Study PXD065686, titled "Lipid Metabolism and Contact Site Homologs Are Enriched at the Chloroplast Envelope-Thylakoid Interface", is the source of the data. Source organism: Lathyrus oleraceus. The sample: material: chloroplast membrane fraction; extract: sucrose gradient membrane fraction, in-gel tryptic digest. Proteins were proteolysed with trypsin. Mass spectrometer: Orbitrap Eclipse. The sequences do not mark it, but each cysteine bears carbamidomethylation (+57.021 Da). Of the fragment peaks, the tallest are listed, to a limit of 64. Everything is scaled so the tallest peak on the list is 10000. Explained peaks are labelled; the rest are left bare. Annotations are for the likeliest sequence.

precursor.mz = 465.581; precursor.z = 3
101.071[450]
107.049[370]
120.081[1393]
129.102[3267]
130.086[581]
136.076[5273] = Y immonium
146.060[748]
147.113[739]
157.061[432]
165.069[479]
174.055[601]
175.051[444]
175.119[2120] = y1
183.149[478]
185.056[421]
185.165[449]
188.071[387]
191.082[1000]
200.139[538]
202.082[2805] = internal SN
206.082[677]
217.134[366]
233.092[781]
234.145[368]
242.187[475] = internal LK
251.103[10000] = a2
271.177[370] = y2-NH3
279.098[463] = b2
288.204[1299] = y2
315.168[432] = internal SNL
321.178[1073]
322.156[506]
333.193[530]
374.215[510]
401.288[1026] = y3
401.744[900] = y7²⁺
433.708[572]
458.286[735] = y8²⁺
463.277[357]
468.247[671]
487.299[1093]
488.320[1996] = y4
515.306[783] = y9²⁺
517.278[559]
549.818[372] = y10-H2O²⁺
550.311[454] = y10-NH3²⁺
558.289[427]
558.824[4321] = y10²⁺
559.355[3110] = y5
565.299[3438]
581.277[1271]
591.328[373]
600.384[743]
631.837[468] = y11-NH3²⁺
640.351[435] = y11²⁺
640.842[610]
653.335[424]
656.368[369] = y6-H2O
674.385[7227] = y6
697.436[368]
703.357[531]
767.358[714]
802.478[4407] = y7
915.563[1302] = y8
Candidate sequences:
* DYSNLKDASLLR (99%)
Chemical formula: C60H99N17O21; Theoretical neutral mass: 1393.7201 Da; Bonds covered: 11 of 11; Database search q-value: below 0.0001